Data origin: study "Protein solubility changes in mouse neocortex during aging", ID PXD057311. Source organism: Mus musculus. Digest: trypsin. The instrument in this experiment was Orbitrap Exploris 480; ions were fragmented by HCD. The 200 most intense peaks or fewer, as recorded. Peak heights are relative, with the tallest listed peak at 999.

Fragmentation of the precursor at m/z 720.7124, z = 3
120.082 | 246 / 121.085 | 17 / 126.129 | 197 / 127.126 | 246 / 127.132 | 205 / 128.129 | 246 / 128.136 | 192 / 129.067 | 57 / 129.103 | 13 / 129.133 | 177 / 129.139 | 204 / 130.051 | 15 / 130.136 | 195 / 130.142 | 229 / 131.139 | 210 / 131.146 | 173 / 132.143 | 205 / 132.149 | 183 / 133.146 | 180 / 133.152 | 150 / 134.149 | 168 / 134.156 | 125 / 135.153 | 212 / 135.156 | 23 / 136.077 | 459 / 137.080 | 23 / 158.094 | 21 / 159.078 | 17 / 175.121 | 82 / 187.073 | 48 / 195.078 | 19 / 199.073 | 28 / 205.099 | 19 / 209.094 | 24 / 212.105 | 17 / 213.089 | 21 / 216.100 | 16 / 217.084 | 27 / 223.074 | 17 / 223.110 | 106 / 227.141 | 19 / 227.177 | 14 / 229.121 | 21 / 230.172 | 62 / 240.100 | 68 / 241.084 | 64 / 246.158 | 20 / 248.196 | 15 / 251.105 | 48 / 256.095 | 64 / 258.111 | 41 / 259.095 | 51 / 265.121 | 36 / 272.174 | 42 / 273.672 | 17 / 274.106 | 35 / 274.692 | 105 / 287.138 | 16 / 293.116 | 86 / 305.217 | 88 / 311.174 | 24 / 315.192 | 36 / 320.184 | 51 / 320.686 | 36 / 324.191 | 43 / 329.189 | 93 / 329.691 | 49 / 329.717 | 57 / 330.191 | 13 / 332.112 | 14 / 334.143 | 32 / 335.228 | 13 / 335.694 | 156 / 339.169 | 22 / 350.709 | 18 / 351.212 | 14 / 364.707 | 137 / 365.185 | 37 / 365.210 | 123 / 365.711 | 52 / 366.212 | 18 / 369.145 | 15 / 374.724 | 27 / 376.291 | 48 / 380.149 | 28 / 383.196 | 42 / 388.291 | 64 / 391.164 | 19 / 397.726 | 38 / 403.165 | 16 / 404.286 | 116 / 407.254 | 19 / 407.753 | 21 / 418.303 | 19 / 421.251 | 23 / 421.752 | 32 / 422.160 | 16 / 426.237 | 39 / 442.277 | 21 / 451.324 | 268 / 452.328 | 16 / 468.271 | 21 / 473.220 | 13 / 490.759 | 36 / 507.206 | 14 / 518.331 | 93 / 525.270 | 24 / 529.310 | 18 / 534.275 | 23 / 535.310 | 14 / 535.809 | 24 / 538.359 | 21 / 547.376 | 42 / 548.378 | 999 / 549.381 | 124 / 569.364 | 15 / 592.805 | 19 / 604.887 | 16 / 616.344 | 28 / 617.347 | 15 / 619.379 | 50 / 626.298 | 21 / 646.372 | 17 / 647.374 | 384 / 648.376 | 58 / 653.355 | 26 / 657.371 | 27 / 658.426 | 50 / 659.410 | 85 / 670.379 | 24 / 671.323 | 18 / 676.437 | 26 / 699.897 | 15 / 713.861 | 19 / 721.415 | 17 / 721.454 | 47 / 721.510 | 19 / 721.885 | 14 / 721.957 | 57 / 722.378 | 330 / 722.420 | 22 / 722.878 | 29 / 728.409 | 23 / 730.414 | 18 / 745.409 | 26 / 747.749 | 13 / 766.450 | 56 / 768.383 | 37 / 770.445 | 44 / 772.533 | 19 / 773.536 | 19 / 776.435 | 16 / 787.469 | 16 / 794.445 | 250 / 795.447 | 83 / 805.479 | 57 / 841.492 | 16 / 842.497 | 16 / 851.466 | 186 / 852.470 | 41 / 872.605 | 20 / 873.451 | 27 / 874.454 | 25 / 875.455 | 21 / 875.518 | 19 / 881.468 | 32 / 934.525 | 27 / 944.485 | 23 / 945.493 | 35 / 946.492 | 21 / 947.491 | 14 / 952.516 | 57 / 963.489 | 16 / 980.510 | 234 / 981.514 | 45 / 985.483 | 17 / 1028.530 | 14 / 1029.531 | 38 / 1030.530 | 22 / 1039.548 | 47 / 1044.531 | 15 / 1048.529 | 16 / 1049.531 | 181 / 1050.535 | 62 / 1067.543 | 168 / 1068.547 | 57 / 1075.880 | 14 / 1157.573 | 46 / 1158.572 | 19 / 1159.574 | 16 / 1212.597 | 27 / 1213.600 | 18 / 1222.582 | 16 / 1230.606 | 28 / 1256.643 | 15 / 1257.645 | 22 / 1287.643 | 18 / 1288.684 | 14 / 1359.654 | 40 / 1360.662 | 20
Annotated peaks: y1 (175.121); y2 (246.158); y5 (616.344); y7 (873.451); y8 (944.485); b1 (442.277); b2 (529.310); b3 (657.371); b3^2 (329.189); b4 (728.409); b4^2 (364.707); b5 (841.492); b5^2 (421.251); b7^2 (535.310); y1-NH3 (158.094); b3-H2O^2 (320.184); cleaved tag (305.217); reporter ion (126.129); reporter ion (127.126); reporter ion (127.132); reporter ion (128.129); reporter ion (128.136); reporter ion (129.133); reporter ion (129.139); reporter ion (130.136); reporter ion (130.142); reporter ion (131.139); reporter ion (131.146); reporter ion (132.143); reporter ion (132.149); reporter ion (133.146); reporter ion (133.152); reporter ion (134.149); reporter ion (134.156); reporter ion (135.153); reporter ion (135.156); b3-H2O^2 13C (320.686); b3^2 13C (329.691); b3^2 13C2 (330.191); b4^2 13C (365.210); b4^2 13C2 (365.711); b4^2 13C3 (366.212); y5 13C (617.347); b5 13C (842.497); y7 13C (874.454); y7 13C2 (875.455)
Peptide: (tmtpro)-HSQALVEM(ox)AEQLEQAR
Match probability: 0.90
Modifications: a TMTpro tag on the N-terminus and oxidation on M8
Elemental formula: C84[13C]7H151N25[15N]2O31S
Theoretical neutral mass: 2159.0966 Da
Explained intensity: 35%
Bond coverage: 11 of 15
From protein: Myosin-14 (Myh14, Q6URW6)
Residues: 1222-1237
Measured neutral mass: 2159.115 Da